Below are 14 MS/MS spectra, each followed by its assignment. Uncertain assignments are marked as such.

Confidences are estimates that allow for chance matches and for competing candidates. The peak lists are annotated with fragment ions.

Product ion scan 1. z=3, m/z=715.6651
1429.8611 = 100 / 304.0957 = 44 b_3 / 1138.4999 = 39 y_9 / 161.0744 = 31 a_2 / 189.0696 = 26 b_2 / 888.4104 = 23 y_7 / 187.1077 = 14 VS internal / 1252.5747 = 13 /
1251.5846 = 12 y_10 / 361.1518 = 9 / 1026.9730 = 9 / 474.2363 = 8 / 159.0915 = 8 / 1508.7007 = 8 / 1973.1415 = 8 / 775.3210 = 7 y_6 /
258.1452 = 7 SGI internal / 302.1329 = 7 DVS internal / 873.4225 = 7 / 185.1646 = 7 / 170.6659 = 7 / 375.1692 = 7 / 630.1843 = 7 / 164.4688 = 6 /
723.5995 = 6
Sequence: GMDVSFSGILSYIEC(cam)MAHK
How sure: 0.90
PTMs: carbamidomethylation on C15 | Chemical formula: C93H145N23O29S3 | Error: -0.3 ppm | Share of listed intensity explained: 51% | Bonds covered: 6 of 18

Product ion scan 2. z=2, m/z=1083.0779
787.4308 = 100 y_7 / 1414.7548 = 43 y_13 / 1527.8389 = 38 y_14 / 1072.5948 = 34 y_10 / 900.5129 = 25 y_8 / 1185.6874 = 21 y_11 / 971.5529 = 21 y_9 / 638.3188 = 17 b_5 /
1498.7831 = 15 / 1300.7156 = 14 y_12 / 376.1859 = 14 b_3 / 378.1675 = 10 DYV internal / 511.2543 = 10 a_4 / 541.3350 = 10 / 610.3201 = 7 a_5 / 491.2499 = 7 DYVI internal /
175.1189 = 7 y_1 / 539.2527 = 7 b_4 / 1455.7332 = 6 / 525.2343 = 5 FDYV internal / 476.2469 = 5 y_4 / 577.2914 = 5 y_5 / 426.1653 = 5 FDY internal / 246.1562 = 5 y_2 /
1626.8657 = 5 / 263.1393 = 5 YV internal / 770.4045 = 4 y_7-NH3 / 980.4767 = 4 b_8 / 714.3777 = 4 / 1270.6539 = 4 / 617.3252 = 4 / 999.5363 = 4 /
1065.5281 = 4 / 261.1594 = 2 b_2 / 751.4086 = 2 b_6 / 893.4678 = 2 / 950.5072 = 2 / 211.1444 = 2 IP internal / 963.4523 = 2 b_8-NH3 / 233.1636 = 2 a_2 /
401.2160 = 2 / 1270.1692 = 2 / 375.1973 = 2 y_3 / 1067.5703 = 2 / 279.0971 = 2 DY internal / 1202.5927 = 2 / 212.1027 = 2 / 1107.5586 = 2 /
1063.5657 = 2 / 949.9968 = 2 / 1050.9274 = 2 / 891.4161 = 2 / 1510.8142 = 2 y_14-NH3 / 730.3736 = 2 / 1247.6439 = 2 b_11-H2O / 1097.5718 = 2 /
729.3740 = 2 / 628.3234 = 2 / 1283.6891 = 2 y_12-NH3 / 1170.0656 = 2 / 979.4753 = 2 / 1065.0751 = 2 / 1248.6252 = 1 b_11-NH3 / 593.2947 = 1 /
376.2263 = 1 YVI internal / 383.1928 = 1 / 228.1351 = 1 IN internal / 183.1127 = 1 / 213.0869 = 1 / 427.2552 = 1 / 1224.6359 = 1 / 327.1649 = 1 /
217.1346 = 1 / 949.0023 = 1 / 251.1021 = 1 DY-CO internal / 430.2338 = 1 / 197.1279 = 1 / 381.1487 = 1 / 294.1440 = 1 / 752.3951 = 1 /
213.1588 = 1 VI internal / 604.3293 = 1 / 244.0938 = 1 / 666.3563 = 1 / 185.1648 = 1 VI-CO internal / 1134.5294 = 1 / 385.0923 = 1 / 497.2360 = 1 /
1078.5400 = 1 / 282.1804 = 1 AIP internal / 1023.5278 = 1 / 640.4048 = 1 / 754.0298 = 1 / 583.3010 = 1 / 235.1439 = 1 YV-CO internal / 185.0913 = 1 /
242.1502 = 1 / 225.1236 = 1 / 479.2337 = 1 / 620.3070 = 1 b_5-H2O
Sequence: LFDYVINDLTAIPITTEAR
How sure: 0.99
PTMs: none | Chemical formula: C99H157N23O31 | Error: -0.2 ppm | Share of listed intensity explained: 78% | Bonds covered: 16 of 18

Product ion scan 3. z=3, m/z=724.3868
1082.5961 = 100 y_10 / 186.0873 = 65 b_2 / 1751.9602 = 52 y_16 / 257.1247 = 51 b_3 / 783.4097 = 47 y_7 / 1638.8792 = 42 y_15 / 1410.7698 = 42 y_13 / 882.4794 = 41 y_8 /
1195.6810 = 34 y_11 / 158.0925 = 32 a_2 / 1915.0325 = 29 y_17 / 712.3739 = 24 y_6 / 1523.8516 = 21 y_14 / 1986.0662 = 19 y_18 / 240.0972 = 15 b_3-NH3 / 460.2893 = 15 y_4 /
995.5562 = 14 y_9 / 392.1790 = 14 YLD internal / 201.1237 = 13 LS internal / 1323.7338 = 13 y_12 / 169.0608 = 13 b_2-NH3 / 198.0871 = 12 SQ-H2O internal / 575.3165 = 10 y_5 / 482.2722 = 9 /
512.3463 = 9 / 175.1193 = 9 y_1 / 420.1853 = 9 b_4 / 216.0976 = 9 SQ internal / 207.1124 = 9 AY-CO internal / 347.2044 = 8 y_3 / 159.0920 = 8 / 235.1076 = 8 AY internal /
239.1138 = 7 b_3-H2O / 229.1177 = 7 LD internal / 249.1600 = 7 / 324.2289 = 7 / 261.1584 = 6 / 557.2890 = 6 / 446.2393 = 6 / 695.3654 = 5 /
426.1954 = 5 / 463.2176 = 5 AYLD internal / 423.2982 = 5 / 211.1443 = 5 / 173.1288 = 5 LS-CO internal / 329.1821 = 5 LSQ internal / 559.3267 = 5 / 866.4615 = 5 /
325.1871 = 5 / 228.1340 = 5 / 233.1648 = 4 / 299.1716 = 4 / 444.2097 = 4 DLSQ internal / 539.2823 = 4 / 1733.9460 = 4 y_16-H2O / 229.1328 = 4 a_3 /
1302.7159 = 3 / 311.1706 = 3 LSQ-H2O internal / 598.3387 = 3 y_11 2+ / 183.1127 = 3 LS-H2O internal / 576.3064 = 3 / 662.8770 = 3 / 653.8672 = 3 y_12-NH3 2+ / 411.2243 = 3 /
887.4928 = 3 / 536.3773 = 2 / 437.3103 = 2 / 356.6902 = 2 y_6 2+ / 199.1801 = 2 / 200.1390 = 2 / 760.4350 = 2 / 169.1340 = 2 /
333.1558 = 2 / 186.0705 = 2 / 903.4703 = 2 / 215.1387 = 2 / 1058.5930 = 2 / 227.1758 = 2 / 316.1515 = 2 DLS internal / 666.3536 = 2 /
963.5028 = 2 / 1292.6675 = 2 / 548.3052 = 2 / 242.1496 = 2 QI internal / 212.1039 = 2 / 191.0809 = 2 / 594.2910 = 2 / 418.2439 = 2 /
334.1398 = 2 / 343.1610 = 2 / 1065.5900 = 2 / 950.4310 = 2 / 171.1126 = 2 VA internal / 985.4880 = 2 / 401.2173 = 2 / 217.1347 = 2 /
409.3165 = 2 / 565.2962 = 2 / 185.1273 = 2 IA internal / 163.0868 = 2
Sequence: NAAYLDLSQISLVAHDIATR
How sure: 0.99
PTMs: none | Chemical formula: C95H155N27O31 | Error: +0.2 ppm | Share of listed intensity explained: 82% | Bonds covered: 17 of 19

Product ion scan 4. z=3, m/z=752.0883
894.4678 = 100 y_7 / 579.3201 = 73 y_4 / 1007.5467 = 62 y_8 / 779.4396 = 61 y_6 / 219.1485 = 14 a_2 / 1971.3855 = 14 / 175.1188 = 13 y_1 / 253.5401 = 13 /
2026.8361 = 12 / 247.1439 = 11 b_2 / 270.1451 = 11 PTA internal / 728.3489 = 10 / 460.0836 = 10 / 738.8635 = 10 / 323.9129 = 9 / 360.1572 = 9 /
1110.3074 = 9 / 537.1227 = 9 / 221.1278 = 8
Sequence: VFTFLASLPTAVLDTVYQIR
How sure: 0.90
PTMs: none | Chemical formula: C107H168N24O29 | Error: +1.0 ppm | Share of listed intensity explained: 75% | Bonds covered: 6 of 19

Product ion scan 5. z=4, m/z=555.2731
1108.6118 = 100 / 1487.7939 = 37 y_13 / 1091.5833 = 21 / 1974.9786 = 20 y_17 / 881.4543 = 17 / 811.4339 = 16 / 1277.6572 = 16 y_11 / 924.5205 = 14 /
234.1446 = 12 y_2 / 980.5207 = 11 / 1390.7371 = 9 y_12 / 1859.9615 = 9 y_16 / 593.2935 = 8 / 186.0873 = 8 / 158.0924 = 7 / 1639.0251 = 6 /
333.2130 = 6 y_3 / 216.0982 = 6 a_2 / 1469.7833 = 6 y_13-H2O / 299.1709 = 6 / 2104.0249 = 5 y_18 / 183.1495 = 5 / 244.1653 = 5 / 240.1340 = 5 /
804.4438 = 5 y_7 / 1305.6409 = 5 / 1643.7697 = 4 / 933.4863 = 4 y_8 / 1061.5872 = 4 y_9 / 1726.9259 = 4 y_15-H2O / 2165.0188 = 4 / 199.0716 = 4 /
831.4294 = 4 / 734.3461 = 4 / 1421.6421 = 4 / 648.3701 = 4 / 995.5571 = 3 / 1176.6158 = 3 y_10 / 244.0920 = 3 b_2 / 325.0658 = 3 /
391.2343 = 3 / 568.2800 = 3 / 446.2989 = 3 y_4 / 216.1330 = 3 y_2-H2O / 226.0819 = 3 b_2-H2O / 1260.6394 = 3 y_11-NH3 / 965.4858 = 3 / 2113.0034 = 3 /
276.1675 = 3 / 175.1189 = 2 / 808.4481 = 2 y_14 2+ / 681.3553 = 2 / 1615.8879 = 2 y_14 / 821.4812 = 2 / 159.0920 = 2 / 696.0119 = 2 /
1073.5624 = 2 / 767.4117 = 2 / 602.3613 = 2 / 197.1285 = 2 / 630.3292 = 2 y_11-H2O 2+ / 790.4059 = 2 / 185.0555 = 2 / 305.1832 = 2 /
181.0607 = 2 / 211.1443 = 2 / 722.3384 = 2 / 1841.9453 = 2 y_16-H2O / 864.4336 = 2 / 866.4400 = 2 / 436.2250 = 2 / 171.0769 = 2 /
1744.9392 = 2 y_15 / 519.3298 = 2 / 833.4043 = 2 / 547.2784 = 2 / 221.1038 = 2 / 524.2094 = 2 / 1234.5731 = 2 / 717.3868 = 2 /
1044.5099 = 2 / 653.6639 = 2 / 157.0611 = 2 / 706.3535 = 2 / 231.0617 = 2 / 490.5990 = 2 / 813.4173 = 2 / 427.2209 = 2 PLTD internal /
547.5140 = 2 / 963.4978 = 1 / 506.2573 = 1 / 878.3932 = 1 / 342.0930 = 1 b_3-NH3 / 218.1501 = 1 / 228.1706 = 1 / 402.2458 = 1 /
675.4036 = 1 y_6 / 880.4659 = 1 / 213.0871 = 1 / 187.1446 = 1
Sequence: NEDDEKPLTDKEEQTLVSK
How sure: 0.99
PTMs: none | Chemical formula: C92H152N24O39 | Error: -0.7 ppm | Share of listed intensity explained: 33% | Bonds covered: 16 of 18

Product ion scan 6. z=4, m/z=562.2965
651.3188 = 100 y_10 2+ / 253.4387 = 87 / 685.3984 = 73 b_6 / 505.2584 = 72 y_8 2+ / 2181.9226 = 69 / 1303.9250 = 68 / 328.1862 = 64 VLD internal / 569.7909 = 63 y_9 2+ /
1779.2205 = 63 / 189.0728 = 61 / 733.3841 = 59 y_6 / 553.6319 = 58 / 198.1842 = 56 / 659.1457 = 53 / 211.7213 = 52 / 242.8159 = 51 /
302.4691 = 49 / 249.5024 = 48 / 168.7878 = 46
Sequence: KQTVLDFLYELYNKMQGR
How sure: 0.90
PTMs: none | Chemical formula: C102H160N26O29S | Error: +0.2 ppm | Share of listed intensity explained: 36% | Bonds covered: 5 of 17

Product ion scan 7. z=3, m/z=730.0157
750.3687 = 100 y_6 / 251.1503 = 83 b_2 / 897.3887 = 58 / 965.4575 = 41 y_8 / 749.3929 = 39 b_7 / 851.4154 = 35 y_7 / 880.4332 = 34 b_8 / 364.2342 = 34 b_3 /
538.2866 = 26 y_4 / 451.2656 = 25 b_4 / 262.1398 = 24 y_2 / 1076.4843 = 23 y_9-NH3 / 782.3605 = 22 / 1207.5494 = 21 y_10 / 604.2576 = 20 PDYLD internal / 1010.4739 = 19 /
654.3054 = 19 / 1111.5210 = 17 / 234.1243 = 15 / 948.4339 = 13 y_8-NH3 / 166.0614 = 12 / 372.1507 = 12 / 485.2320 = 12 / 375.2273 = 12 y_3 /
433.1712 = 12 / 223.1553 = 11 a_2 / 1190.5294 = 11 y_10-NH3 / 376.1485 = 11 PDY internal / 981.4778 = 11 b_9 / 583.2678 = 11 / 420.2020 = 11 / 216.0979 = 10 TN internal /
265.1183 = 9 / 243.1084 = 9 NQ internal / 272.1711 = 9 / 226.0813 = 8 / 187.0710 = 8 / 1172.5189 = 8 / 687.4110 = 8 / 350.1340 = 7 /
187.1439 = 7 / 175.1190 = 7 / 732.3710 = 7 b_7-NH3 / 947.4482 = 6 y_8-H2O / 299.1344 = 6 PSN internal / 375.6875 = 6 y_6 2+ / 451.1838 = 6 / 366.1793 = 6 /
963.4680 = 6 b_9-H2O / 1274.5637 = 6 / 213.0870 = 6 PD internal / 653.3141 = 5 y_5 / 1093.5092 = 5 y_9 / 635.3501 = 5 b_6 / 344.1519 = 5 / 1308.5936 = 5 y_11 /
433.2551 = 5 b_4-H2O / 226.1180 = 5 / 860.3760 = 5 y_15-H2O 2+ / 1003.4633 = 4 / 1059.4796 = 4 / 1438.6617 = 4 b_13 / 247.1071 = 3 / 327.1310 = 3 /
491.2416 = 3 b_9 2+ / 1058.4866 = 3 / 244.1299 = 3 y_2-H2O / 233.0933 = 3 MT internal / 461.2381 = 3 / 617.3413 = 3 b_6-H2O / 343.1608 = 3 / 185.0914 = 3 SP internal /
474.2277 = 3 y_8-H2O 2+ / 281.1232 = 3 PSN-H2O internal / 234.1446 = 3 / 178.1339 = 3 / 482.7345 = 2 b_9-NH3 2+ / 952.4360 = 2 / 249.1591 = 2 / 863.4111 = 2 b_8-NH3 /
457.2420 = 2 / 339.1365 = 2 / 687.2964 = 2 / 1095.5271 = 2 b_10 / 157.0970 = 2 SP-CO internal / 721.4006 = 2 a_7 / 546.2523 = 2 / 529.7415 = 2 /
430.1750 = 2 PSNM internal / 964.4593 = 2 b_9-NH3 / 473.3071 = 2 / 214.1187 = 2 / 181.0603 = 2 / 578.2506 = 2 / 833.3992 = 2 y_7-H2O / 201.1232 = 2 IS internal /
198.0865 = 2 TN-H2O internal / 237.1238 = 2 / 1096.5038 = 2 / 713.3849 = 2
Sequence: LHISPSNMTNQNTPDYLDK
How sure: 0.99
PTMs: none | Chemical formula: C93H146N26O33S | Error: -0.6 ppm | Share of listed intensity explained: 65% | Bonds covered: 15 of 18

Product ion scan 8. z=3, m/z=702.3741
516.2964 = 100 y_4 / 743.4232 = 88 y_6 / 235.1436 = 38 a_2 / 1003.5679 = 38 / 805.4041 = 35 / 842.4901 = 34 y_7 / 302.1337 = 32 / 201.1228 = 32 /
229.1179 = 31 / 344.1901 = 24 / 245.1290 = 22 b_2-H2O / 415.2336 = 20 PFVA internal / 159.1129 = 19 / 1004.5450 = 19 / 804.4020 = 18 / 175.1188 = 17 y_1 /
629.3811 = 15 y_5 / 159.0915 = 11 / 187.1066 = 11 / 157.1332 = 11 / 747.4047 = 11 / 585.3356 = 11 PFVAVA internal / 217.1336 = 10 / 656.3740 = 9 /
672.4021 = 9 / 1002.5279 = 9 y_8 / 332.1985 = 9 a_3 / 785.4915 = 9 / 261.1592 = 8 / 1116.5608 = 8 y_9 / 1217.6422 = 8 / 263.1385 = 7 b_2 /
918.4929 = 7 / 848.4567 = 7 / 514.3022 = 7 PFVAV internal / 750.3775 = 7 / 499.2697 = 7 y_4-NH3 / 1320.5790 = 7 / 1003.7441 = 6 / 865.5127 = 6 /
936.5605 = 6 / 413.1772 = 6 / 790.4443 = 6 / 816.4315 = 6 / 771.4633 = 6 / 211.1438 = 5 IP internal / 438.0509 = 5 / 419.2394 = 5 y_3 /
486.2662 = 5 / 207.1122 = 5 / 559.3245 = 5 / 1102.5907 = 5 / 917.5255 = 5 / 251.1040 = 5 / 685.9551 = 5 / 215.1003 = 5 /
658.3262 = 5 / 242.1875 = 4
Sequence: YVPFVAVAAANC(cam)VNIPLMR
How sure: 0.99
PTMs: carbamidomethylation on C12 | Chemical formula: C96H153N25O24S2 | Error: +2.0 ppm | Share of listed intensity explained: 46% | Bonds covered: 9 of 18

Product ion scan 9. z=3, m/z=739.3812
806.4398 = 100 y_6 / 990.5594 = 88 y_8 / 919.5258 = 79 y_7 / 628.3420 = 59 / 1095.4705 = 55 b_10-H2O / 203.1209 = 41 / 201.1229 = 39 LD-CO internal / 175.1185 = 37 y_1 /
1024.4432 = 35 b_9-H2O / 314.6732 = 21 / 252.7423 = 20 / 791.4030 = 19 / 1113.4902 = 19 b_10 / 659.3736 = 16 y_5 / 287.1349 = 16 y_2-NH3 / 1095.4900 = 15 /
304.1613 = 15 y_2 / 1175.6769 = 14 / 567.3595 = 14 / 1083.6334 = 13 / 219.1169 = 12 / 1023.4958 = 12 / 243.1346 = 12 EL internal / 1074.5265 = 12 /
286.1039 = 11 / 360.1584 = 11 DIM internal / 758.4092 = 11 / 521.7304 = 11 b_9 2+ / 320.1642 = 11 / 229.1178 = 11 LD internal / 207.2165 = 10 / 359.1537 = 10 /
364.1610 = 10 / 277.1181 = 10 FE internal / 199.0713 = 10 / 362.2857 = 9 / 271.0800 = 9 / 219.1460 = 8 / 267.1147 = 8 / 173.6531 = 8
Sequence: HELDIMSESAIAIFEIIER
How sure: 0.90
PTMs: none | Chemical formula: C98H158N24O32S | Error: +1.0 ppm | Share of listed intensity explained: 60% | Bonds covered: 8 of 18

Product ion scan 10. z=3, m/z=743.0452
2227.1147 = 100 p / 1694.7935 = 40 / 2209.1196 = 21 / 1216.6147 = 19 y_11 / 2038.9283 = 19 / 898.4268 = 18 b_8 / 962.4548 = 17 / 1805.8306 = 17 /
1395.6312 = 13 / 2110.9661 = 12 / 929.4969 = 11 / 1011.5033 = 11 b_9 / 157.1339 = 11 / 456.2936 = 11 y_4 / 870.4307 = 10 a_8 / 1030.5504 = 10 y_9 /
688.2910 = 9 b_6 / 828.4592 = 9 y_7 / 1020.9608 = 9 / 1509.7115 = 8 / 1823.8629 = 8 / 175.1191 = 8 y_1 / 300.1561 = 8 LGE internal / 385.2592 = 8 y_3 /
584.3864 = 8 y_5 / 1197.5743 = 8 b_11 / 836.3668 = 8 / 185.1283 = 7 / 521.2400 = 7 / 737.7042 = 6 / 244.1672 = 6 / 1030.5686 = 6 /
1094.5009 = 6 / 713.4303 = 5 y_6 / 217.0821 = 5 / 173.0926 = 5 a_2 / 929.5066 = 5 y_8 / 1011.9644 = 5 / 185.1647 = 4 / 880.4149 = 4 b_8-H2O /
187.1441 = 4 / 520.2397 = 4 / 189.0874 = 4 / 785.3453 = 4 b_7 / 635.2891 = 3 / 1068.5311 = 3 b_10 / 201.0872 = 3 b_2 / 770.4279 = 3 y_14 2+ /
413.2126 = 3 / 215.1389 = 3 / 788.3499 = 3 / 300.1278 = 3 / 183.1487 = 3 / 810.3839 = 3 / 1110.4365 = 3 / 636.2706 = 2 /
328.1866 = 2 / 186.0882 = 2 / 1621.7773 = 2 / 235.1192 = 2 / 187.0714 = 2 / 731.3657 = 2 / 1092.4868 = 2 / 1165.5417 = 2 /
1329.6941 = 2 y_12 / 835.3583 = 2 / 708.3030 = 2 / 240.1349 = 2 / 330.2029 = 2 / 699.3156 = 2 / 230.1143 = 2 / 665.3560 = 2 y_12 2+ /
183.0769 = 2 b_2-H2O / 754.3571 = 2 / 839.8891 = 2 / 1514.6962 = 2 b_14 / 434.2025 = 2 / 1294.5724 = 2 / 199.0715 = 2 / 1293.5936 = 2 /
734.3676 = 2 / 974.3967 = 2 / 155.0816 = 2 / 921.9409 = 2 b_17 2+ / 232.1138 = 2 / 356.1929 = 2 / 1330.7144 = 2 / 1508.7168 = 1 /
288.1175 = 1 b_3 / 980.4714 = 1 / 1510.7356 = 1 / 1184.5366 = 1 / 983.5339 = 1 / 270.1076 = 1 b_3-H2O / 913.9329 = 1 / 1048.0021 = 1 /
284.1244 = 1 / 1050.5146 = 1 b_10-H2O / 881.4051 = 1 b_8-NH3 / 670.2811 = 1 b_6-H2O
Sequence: EASERDPILGETTDEKAPLR
How sure: 0.99
PTMs: none | Chemical formula: C93H155N27O36 | Error: +0.4 ppm | Share of listed intensity explained: 45% | Bonds covered: 15 of 19

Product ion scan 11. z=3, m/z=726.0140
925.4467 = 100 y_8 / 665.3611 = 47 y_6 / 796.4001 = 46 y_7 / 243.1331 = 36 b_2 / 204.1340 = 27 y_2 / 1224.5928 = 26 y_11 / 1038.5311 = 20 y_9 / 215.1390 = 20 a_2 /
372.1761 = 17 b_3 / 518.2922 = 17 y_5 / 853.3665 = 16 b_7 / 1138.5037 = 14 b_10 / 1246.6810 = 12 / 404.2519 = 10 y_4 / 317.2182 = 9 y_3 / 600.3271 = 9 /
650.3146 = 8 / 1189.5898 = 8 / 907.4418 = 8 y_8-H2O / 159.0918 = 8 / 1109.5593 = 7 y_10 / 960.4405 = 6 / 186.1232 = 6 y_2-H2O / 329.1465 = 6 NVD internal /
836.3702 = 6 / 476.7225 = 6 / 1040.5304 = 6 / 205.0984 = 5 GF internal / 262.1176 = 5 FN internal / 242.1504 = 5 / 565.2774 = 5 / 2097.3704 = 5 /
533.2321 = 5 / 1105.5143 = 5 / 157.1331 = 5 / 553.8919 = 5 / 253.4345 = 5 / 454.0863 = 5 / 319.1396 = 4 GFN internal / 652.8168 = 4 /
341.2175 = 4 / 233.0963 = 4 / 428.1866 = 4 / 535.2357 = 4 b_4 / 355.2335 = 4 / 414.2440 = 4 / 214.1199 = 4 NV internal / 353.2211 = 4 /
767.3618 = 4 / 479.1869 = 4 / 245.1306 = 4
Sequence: IEEYGFNVDAIEMFNSIGK
How sure: 0.99
PTMs: none | Chemical formula: C98H146N22O32S | Error: +0.3 ppm | Share of listed intensity explained: 75% | Bonds covered: 14 of 18

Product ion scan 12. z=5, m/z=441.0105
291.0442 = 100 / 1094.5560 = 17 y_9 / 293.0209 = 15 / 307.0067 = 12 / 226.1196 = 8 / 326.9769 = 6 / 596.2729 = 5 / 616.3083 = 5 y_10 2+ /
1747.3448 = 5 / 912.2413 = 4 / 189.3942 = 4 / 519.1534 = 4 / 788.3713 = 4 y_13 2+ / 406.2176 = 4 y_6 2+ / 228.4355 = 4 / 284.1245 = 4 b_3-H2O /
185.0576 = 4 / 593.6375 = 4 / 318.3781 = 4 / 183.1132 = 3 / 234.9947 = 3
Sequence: ETAPQVNDDHPDAHHRHPK
How sure: 0.60
Other possibilities: something else, probability 0.40

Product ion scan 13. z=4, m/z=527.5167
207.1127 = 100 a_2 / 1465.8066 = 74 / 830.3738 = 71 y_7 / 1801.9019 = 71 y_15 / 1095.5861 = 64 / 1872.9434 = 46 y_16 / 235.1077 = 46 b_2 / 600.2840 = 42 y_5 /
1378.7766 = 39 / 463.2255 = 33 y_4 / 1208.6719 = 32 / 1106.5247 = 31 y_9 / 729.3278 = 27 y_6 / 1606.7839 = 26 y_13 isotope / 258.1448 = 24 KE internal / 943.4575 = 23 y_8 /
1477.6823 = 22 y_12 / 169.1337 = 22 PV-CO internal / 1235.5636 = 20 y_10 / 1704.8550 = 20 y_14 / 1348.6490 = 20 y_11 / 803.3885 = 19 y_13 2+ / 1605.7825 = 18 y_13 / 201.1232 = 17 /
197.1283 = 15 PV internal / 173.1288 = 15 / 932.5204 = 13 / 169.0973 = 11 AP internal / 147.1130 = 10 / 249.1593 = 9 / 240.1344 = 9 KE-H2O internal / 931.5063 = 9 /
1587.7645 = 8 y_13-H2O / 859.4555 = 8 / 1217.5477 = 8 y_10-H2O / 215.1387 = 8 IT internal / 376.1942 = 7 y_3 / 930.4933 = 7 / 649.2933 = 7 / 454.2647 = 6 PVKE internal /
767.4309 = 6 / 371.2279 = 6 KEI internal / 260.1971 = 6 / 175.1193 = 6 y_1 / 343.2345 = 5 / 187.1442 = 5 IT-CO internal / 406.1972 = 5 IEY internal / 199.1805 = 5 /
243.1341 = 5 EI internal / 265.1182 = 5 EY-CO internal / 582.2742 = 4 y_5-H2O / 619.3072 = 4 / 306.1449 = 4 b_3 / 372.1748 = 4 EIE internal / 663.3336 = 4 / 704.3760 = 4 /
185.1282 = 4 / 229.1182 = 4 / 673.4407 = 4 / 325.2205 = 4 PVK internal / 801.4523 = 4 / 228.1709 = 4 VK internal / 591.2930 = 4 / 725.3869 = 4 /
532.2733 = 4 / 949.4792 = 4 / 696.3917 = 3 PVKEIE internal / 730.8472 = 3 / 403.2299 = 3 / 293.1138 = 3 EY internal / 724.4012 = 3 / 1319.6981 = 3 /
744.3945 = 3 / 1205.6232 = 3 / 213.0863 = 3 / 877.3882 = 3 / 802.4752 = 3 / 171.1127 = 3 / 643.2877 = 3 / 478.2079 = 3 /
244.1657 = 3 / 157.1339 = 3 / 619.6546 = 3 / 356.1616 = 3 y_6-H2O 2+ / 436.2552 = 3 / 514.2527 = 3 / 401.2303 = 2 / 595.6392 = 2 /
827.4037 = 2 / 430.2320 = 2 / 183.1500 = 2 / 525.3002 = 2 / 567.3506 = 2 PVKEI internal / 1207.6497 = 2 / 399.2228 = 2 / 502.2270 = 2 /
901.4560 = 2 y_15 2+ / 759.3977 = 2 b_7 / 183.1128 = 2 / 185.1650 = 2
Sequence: AYAPVKEIEYITEHSSNR
How sure: 0.99
PTMs: none | Chemical formula: C93H143N25O31 | Error: -0.2 ppm | Share of listed intensity explained: 65% | Bonds covered: 15 of 17

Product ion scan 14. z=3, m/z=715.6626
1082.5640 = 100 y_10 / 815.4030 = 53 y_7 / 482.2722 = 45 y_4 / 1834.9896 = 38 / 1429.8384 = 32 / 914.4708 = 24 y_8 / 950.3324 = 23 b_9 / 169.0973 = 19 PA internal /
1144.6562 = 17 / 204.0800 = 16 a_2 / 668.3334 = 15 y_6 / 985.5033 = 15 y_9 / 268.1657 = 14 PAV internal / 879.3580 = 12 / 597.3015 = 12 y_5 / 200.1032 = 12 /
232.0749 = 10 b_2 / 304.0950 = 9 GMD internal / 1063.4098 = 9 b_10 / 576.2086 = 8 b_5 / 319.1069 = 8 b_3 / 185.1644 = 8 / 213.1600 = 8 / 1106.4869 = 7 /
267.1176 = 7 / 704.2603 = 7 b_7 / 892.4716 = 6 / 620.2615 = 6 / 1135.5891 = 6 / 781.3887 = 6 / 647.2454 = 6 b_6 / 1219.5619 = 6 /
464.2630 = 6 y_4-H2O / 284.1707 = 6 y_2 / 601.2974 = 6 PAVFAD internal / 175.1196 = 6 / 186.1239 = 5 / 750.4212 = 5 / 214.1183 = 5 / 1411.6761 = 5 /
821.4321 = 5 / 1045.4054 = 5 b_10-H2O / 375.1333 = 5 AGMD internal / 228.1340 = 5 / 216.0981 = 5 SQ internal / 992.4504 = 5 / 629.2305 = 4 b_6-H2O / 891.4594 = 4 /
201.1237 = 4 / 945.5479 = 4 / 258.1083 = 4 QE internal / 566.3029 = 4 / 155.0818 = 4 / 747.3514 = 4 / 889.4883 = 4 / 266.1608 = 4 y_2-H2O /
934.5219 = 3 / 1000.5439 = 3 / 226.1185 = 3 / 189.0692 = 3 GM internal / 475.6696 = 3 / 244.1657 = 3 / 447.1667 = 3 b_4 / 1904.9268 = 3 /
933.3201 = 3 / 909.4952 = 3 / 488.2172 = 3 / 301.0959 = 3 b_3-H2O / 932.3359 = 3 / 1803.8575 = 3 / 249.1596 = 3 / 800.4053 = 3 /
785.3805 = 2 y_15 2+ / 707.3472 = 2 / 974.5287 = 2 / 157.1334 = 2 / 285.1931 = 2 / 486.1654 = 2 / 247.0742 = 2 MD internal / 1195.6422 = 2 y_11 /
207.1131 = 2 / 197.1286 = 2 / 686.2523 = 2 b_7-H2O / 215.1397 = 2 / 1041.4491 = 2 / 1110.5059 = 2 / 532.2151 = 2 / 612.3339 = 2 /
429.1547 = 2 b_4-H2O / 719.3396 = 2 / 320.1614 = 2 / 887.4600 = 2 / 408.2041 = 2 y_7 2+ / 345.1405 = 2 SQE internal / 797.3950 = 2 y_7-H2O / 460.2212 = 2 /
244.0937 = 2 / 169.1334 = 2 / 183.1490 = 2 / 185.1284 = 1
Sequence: C(cam)ASQEAGMDLPAVFADPTHK
How sure: 0.99
PTMs: carbamidomethylation on C1 | Chemical formula: C91H141N25O31S2 | Error: -0.3 ppm | Share of listed intensity explained: 59% | Bonds covered: 15 of 19

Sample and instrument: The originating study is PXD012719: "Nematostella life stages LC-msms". Sample species: Nematostella vectensis. Proteins were cut into peptides with trypsin. The data come from Q Exactive. Fragments with a clear isotope pattern were recalculated as singly charged ions.